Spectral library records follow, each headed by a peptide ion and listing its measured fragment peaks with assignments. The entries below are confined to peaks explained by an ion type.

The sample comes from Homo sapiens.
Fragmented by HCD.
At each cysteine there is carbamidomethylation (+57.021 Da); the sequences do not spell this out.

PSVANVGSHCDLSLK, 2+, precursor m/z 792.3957
129.10  81 y1-H2O | 147.11  77 y1 | 157.10  21 a2 | 167.08  60 b2-H2O | 185.09  61 b2
266.15  59 b3-H2O | 284.16  76 b3 | 285.16  30 internal-VAN | 451.23  42 b5-H2O | 452.21  47 b5-NH3
460.31  38 y4 | 469.24  39 b5 | 540.31  24 a6 | 568.31  41 b6 | 735.36  44 y6
872.42  38 y7 | 1016.48  100 y9 | 1115.54  37 y10 | 1300.62  34 y12
Estimated probability: 99%

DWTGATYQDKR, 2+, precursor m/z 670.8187
158.09  2 y1-NH3 | 159.08  3 internal-TG | 159.09  5 imm(W) | 175.12  24 y1 | 230.12  3 internal-TGA
274.12  70 a2 | 284.10  25 b2-H2O | 302.12  44 b2 | 303.22  73 y2 | 385.15  4 b3-H2O
403.16  4 b3 | 405.71  13 y6++ | 418.24  5 y3 | 441.23  5 y7++ | 442.18  10 b4-H2O
469.74  12 y8++ | 511.26  14 y9-H2O++ | 520.27  51 y9++ | 531.23  4 b5 | 546.30  15 y4
604.80  5 y10-NH3++ | 613.31  14 y10++ | 661.82  12 parent-H2O++ | 662.32  14 parent-H2O++ isotope | 709.37  22 y5
810.42  45 y6 | 881.46  24 y7 | 938.48  100 y8 | 1021.52  4 y9-H2O | 1039.53  82 y9
Estimated probability: 99%

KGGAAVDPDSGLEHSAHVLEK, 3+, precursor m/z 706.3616
147.11  28 y1 | 186.09  6 internal-GGA | 257.12  8 internal-GGAA | 258.15  44 y2-H2O | 276.16  32 y2
296.14  6 internal-HSA | 385.22  7 b5 | 389.24  34 y3 | 395.21  7 internal-SAHV | 456.29  7 a6
460.75  31 y8++ | 484.29  20 b6 | 488.31  7 y4 | 582.29  6 b7-NH3 | 599.32  100 b7
625.36  6 y5 | 653.84  29 y12++ | 696.41  8 y6 | 700.36  17 parent-H2O+++ | 700.69  39 parent-NH3+++
737.85  7 b16-H2O++ | 746.85  7 b16++ | 751.37  8 y14-NH3++ | 759.88  87 y14++ | 783.44  46 y7
811.39  29 b9 | 815.39  31 b17++ | 864.91  17 b18++ | 920.49  23 y8 | 921.47  25 b19++
937.43  6 b11-H2O | 955.45  21 b11 | 985.98  18 b20++ | 995.00  32 y20++ | 1049.53  19 y9
1068.54  8 b12 | 1197.57  26 b13 | 1518.75  8 y14 | 1519.76  13 y14 isotope
Estimated probability: 99%